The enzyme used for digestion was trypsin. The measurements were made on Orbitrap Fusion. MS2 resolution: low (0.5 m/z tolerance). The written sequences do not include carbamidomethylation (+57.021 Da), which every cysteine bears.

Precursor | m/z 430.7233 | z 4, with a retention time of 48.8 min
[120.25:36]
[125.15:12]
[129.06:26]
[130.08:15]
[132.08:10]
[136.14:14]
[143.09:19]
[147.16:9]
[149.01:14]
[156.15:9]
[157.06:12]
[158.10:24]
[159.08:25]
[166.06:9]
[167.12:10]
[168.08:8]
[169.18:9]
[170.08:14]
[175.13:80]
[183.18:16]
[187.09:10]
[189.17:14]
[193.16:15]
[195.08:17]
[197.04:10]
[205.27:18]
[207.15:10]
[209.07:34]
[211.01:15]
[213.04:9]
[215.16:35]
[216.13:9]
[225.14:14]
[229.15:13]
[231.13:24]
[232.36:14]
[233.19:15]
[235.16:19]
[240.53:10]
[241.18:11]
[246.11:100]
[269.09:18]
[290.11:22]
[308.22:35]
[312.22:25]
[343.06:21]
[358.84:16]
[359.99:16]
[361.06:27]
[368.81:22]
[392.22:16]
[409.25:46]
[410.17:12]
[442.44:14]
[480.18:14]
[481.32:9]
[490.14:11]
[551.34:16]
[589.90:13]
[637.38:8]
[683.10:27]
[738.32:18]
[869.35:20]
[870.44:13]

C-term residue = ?
R, that is, arginine.

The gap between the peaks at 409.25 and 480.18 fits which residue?
The residue mass of alanine (A) is 71.04, which matches the gap of 70.93.

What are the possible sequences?
EEPWNRPLFAAPHR [99%]

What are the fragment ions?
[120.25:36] imm. F
[125.15:12] ?
[129.06:26] ?
[130.08:15] ?
[132.08:10] ?
[136.14:14] ?
[143.09:19] ?
[147.16:9] ?
[149.01:14] ?
[156.15:9] ?
[157.06:12] ?
[158.10:24] ?
[159.08:25] imm. W
[166.06:9] ?
[167.12:10] ?
[168.08:8] ?
[169.18:9] ?
[170.08:14] ?
[175.13:80] y1
[183.18:16] ?
[187.09:10] ?
[189.17:14] ?
[193.16:15] ?
[195.08:17] ?
[197.04:10] ?
[205.27:18] ?
[207.15:10] ?
[209.07:34] ?
[211.01:15] ?
[213.04:9] ?
[215.16:35] ?
[216.13:9] ?
[225.14:14] ?
[229.15:13] ?
[231.13:24] a2
[232.36:14] ?
[233.19:15] ?
[235.16:19] ?
[240.53:10] ?
[241.18:11] ?
[246.11:100] ?
[269.09:18] ?
[290.11:22] ?
[308.22:35] ?
[312.22:25] y2
[343.06:21] ?
[358.84:16] ?
[359.99:16] ?
[361.06:27] ?
[368.81:22] ?
[392.22:16] ?
[409.25:46] y3
[410.17:12] y3 13C
[442.44:14] ?
[480.18:14] y4
[481.32:9] ?
[490.14:11] ?
[551.34:16] y5
[589.90:13] y10^2
[637.38:8] ?
[683.10:27] y11^2
[738.32:18] ?
[869.35:20] ?
[870.44:13] ?

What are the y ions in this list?
y1, y2, y3, y4, y5, y10 and y11.